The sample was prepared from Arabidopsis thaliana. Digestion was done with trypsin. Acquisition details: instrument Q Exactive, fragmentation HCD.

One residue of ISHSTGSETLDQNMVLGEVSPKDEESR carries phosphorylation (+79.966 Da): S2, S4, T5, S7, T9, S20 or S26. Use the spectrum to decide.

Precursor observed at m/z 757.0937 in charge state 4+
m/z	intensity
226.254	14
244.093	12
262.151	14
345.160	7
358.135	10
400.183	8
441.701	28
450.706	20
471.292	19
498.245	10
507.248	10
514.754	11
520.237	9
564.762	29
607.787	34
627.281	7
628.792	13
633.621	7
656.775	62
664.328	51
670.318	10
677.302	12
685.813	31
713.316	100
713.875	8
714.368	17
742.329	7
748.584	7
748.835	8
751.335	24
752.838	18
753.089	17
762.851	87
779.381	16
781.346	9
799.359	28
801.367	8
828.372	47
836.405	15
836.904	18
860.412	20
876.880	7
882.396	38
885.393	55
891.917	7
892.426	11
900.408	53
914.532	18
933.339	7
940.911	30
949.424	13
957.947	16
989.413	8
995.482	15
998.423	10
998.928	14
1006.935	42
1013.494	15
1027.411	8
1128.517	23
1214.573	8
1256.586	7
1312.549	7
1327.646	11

S20 accounts for y2 at 262.151, y4 at 520.237 and y7 at 860.412, which S26 cannot do. Take y11 2+ at 656.775, y12 2+ at 713.316 and y13 2+ at 762.851: this evidence fits S20 and not T9. Compatible with y11 2+ at 656.775, y12 2+ at 713.316 and y13 2+ at 762.851: S20. Not compatible: S7. It sits on S20: ISHSTGSETLDQNMVLGEVS[Phospho]PKDEESR.

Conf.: near certain, 99%
Ion assignments:
mz,ion
262.151,y2
520.237,y4
860.412,y7
1027.411,y8
1312.549,y11
656.775,y11 2+
713.316,y12 2+
762.851,y13 2+
828.372,y14 2+
885.393,y15 2+
949.424,y16 2+
1006.935,y17 2+
670.318,b7
799.359,b8
400.183,b8 2+
900.408,b9
450.706,b9 2+
1013.494,b10
507.248,b10 2+
1128.517,b11
564.762,b11 2+
1256.586,b12
628.792,b12 2+
685.813,b13 2+
751.335,b14 2+
514.754,y9-H3PO4 2+
1214.573,y11-H3PO4
607.787,y11-H3PO4 2+
1327.646,y12-H3PO4
664.328,y12-H3PO4 2+
779.381,y14-H3PO4 2+
836.405,y15-H3PO4 2+
876.880,y15-NH3 2+
940.911,y16-NH3 2+
957.947,y17-H3PO4 2+
998.423,y17-NH3 2+
781.346,b8-H2O
882.396,b9-H2O
441.701,b9-H2O 2+
995.482,b10-H2O
498.245,b10-H2O 2+
677.302,b13-NH3 2+
742.329,b14-H2O 2+
752.838,parent-NH3 4+
244.093,int. DQ
345.160,int. NMV
358.135,int. DQN
753.089,parent-NH3 4+ 13C
836.904,y15-H3PO4 2+ 13C
998.928,y17-NH3 2+ 13C